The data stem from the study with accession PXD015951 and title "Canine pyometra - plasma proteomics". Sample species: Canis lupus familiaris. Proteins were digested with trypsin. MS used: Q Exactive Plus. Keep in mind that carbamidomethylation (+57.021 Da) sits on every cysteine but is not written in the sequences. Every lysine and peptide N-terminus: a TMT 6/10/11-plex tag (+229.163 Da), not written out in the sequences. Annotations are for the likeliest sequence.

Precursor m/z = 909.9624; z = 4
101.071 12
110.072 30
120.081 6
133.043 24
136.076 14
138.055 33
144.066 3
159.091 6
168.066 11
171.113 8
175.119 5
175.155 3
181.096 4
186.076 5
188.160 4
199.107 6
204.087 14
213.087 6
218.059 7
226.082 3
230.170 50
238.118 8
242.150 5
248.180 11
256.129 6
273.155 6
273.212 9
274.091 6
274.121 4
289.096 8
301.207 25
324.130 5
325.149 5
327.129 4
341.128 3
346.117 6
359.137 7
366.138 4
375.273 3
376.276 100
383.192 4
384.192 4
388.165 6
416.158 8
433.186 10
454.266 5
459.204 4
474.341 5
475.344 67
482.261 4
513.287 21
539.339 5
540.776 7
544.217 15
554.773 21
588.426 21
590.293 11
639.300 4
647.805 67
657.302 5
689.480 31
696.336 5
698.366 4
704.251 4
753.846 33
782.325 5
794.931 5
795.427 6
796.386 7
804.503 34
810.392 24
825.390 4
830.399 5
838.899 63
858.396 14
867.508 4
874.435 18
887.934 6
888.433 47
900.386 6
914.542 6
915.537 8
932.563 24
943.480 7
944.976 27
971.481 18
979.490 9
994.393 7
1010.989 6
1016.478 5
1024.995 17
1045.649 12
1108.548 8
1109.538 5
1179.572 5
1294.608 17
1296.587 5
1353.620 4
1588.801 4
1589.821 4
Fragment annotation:
  376.276 y1
  647.805 b11^2
  475.344 y2
  838.899 b15^2
  230.170 whole tag
  888.433 b16^2
  804.503 y5
  753.846 b13^2
  689.480 y4
  110.072 H immonium
  944.976 b17^2
  301.207 b1
  810.392 b14^2
  932.563 y6
  133.043 C(cam) immonium
  588.426 y3
  513.287 b3
  554.773 b9^2
  971.481 b8
  1024.995 b18^2
  1294.608 b11
  544.217 int PTGCQ
  858.396 b7
  1045.649 y7
  101.071 Q immonium
  590.293 b10^2
  273.212 a1
  289.096 int CQ
  416.158 int CPTG
  171.113 int LG
  915.537 y6-17
  238.118 int PTG-18
  1108.548 b9
  359.137 int CPT
  218.059 int GC
  199.107 int PT
  795.427 y12^2 iso1
  256.129 int PTG
  914.542 y6-18
  388.165 int GGCL
  213.087 int PD
  346.117 int GCQ
  1179.572 b10
  657.302 int PTGCQL
  242.150 int QL
  1296.587 b23^2
  696.336 b12^2
  794.931 y12^2
  830.399 a7
  324.130 int HAD
  698.366 b6
  459.204 int GCQL
  383.192 int PDLG
  274.121 int CL
  181.096 int PT-18
  482.261 int PDLGV
  341.128 int CPT-18
Interpretation: APDAGGCLHADPDLGVLCPTGCQLQDTLVK (confidence 99%)
Modified residues: only the fixed ones
Precursor error: +1.5 ppm
Precursor neutral mass: 3635.820 Da